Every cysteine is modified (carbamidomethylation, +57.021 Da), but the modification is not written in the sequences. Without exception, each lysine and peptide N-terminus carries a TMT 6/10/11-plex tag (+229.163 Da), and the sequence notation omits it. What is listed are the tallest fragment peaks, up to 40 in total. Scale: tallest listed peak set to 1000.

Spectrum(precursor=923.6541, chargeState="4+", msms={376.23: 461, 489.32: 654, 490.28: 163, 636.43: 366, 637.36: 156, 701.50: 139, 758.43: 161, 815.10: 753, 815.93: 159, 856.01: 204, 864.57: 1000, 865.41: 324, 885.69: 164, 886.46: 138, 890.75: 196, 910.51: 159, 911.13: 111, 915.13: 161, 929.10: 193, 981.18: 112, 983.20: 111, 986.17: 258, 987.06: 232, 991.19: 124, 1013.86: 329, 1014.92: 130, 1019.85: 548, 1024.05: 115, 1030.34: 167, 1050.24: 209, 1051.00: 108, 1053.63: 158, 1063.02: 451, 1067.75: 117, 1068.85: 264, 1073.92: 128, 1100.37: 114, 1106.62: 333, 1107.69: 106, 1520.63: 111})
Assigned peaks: none made
Top hit: unassigned

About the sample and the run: Sample origin: Homo sapiens. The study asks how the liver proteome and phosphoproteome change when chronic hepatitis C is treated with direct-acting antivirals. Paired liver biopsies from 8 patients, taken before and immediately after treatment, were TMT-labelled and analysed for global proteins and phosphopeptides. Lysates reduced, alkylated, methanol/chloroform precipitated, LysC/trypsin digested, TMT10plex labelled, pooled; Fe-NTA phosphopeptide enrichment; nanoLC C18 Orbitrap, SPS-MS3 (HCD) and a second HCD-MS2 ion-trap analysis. Sample details: material: liver biopsy; clinical group: chronic hepatitis C virus infection; treatment: before and after direct-acting antiviral therapy mixed in TMT plex. Run on Orbitrap Fusion. MS2 resolution: low (0.5 m/z tolerance).